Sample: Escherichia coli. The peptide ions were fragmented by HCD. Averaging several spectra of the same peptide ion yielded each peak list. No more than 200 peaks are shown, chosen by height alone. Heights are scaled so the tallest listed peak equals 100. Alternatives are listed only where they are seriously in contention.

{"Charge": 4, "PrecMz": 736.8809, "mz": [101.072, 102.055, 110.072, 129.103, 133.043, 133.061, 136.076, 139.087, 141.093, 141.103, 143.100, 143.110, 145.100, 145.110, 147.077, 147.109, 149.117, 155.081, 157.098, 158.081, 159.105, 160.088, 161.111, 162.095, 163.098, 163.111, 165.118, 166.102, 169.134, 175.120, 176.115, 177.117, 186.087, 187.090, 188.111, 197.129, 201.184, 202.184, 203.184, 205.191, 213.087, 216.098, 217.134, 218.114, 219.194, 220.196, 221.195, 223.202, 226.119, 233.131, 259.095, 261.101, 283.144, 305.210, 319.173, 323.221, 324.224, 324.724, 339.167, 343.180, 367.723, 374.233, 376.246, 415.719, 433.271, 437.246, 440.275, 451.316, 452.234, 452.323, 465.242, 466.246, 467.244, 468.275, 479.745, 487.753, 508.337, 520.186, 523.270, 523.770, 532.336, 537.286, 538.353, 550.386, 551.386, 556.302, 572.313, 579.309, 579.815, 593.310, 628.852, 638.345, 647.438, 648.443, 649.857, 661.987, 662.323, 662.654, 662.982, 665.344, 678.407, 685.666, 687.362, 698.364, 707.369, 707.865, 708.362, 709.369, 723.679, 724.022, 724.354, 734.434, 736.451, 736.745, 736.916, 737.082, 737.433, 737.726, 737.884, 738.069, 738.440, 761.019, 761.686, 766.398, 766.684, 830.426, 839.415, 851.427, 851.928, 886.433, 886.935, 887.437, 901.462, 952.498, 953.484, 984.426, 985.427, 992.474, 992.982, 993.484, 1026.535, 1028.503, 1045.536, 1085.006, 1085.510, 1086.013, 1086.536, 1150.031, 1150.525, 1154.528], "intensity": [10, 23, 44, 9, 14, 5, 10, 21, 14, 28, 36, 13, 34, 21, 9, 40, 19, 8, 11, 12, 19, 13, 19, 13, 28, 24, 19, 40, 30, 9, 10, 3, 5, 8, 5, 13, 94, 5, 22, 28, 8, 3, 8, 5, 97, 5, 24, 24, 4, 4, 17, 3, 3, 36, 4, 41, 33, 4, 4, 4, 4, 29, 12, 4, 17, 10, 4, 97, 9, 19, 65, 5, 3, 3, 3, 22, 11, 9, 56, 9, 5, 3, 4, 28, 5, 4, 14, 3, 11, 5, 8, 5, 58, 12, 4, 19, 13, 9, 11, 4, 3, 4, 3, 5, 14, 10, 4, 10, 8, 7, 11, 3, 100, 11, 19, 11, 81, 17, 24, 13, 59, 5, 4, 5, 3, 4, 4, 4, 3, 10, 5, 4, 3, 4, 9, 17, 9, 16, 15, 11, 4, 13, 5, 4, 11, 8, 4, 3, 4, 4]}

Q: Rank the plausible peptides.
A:
1. [iTRAQ8plex]-C[Carbamidomethyl]PFC[Carbamidomethyl]DVAHGRPVAPDANEPVK[iTRAQ8plex], 0.99

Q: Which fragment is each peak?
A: y1+ (451.316); b1+ (465.242); y3+ (647.438); imm. H (110.072); intact tag (305.210); y2+ (550.386); imm. E (102.055); y1+ M+1 (452.323); b15+++ (661.987); b5+ (984.426); b15++ (992.474); b15++ M+1 (992.982); imm. C(cam) (133.043); b15+++ M+1 (662.323); y3+ M+1 (648.443); b17+++ M+2 (724.354); b15++ M+2 (993.484); b15+++ M+3 (662.982); a1+ (437.246); b3+ (709.369); b13++ (886.433); b5+ M+1 (985.427); int PFC[Carbamidomethyl]D (520.186); b15+++ M+2 (662.654); b17+++ (723.679); b17+++ M+1 (724.022); b13++ M+1 (886.935); y2+ M+1 (551.386); b1+ M+1 (466.246); b7+ (1154.528); b16+++ (685.666); b17++ (1085.006); b13++ M+2 (887.437); b18+++ (766.684)

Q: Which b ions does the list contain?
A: b1, b3, b5, b7, b13, b15, b16, b17 and b18.

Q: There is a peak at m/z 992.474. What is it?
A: Identity of m/z 992.474: b15++ - the first 15 residues (CPFCDVAHGRPVAPD), charge 2+.